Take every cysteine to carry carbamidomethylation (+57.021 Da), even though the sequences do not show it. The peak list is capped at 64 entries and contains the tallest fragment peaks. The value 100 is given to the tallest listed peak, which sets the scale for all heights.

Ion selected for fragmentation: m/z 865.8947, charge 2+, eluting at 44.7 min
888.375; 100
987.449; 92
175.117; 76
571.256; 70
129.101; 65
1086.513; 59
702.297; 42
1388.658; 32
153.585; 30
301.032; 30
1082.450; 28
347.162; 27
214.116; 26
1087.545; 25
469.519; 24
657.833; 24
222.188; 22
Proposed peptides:
* GVGEGGSTVVWMSHGDR - 99%
Formula: C72H111N23O25S
Calculated monoisotopic mass: 1729.7842 Da
Share of listed intensity explained: 76%
Backbone bonds with an ion: 9 of 16
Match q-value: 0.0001
Protein match: GMP synthase [glutamine-hydrolyzing] (guaA, A0A0K2GB03)
Position in protein: 122-138
Protein's organism: Nitrospira moscoviensis
Order not shown by the fragments: G1-G3, G5-T8, S13-H14, G15-D16
Peaks accounted for:
y1+	175.12
y3+	347.16
y5+	571.26
y6+	702.30
y7+	888.38
y8+	987.45
y9+	1086.51
y13+	1388.66
b3+	214.12
a2+	129.10

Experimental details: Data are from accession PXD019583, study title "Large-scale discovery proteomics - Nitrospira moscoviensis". Derived from Nitrospira moscoviensis. Sample conditions: run type: fraction series; strain: M-1; genome: NZ_CP011801.1; material: cells; medium: NOB mineral salts medium with nitrite; setting: membrane bioreactor, steady state; extract: soluble protein fraction, high pH reversed-phase fractionated; fraction: high pH fraction 4. The digesting enzyme was trypsin. Instrument: Q Exactive.